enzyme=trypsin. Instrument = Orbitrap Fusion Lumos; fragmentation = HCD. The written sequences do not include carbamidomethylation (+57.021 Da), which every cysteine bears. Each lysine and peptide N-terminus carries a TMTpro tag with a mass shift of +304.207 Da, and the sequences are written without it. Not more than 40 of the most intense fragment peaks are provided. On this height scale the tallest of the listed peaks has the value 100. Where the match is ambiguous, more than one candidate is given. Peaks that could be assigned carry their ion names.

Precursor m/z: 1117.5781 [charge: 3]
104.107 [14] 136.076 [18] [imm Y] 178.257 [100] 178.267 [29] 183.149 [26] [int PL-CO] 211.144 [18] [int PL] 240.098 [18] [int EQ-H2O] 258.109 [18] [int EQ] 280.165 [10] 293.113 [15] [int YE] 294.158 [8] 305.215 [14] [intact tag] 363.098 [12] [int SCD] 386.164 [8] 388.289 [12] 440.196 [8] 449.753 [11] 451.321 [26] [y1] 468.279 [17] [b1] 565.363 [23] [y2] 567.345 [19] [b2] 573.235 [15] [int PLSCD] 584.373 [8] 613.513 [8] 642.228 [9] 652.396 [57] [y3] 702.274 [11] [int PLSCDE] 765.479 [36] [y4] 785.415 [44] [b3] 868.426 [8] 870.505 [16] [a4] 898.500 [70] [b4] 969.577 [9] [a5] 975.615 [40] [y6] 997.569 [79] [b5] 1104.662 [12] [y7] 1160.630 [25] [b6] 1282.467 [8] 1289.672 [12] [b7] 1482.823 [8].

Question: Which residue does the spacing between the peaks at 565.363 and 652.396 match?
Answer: The interval measures 87.033 and matches serine (S), residue mass 87.032.

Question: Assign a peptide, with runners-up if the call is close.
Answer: YVW[+31.9898]LVYEQEQPLSCDEPILSNK
Confidence: probable

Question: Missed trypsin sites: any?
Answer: Count: 0.